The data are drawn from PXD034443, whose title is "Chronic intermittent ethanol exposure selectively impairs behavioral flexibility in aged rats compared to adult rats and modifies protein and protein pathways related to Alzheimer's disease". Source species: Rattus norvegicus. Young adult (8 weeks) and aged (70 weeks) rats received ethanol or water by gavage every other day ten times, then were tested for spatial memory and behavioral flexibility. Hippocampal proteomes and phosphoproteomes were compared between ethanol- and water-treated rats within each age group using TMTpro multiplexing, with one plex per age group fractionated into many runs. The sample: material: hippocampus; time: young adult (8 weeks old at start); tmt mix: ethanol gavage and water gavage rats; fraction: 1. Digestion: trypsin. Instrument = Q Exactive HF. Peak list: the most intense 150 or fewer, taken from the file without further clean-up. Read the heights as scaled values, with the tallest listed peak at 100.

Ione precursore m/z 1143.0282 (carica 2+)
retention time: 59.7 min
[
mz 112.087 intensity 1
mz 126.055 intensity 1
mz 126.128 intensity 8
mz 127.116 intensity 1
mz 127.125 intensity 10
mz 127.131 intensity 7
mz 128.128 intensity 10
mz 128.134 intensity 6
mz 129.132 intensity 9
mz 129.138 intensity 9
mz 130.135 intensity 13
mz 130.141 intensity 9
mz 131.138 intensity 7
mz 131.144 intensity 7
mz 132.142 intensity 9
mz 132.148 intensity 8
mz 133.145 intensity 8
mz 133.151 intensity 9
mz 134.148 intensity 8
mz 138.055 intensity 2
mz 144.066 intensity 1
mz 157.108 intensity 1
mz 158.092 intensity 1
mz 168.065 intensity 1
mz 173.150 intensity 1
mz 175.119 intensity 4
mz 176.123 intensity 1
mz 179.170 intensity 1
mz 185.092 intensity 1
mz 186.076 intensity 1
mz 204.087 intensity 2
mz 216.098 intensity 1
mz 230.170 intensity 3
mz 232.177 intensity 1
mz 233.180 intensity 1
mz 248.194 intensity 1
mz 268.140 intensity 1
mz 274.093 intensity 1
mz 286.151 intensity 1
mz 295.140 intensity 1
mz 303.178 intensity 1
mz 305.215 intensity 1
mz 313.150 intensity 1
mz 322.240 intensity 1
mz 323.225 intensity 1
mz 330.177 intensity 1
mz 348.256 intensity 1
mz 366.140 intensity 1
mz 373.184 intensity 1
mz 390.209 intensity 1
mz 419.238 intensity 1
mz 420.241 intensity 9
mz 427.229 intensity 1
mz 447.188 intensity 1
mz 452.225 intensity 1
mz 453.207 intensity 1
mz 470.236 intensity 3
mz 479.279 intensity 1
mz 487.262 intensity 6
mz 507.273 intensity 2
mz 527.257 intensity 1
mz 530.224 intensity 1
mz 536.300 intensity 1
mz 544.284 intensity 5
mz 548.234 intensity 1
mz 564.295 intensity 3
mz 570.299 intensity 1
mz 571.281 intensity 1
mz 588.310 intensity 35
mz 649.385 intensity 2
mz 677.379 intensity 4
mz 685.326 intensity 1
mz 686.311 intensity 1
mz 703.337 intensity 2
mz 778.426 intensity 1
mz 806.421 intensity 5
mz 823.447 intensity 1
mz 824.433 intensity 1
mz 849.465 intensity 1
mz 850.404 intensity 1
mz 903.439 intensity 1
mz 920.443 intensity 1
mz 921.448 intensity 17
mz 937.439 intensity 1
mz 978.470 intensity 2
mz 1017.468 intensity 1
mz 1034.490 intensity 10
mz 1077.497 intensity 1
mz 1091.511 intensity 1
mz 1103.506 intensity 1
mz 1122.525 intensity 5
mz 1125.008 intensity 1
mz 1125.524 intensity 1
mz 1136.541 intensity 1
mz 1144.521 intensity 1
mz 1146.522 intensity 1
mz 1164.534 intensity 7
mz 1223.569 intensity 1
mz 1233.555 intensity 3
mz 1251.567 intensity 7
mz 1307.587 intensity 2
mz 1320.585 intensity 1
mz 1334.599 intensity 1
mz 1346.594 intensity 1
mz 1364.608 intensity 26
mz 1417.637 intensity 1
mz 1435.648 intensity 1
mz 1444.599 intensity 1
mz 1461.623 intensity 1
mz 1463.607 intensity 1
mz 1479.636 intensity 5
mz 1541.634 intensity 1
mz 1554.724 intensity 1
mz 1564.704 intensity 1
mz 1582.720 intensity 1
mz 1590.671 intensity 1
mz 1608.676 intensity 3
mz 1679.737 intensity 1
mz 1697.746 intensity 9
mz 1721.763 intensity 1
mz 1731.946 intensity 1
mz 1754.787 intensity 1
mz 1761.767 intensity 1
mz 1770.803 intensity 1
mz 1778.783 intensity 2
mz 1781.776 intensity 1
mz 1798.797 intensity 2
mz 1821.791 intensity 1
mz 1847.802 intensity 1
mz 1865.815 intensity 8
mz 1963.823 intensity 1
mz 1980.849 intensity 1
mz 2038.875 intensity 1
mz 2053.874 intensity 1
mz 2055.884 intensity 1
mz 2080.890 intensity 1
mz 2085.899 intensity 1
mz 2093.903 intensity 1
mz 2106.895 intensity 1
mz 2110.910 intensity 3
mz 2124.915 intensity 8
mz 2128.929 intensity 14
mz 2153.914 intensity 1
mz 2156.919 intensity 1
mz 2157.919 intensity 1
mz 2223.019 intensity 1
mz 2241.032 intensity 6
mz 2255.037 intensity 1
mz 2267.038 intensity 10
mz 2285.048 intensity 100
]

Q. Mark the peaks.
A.
imm. R-17 112.087
reporter ion 126.128
reporter ion 127.125
reporter ion 127.131
reporter ion 128.128
reporter ion 128.134
reporter ion 129.132
reporter ion 129.138
reporter ion 130.135
reporter ion 130.141
reporter ion 131.138
reporter ion 131.144
reporter ion 132.142
reporter ion 132.148
reporter ion 133.145
reporter ion 133.151
reporter ion 134.148
y1-18 157.108
y1-17 158.092
y1 175.119
y1 iso1 176.123
int(SP) 185.092
int(SQ) 216.098
y2-17 286.151
int(PSQ-18) 295.140
y2 303.178
whole tag 305.215
int(PSQ) 313.150
y3-17 373.184
y3 390.209
b1 420.241
int(PSFD) 447.188
y4-17 470.236
a2 479.279
y4 487.262
b2 507.273
a3 536.300
int(PSFDT) 548.234
b3 564.295
y5-18 570.299
y5-17 571.281
y5 588.310
a4 649.385
b4 677.379
y6-18 685.326
y6-17 686.311
y6 703.337
a5 778.426
b5 806.421
y7 850.404
b6-18 903.439
b6 921.448
y8 937.439
b7 978.470
y9 1034.490
y10-18 1103.506
a9 1136.541
b9-18 1146.522
b9 1164.534
a10 1223.569
b10-18 1233.555
b10 1251.567
y12 1307.587
y13-18 1346.594
y13 1364.608
b12-18 1417.637
b12 1435.648
y14-18 1461.623
y14 1479.636
a13 1554.724
b13-18 1564.704
b13 1582.720
y15-18 1590.671
y15 1608.676
b14-18 1679.737
b14 1697.746
y16 1721.763
y17-17 1761.767
a15 1770.803
y17 1778.783
b15 1798.797
y18-18 1847.802
y18 1865.815
b18-17 2093.903
precursor 2285.048

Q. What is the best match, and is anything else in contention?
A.
#1 (+304.21)-DSGLEDGGESPSFDTPSQR 99%

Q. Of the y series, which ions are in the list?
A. y1, y2, y3, y4, y5, y6, y7, y8, y9, y12, y13, y14, y15, y16, y17 and y18.

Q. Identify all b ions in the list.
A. b1, b2, b3, b4, b5, b6, b7, b9, b10, b12, b13, b14 and b15.

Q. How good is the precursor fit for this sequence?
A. That is an error of +0.1 ppm, since the calculated m/z is 1143.0281.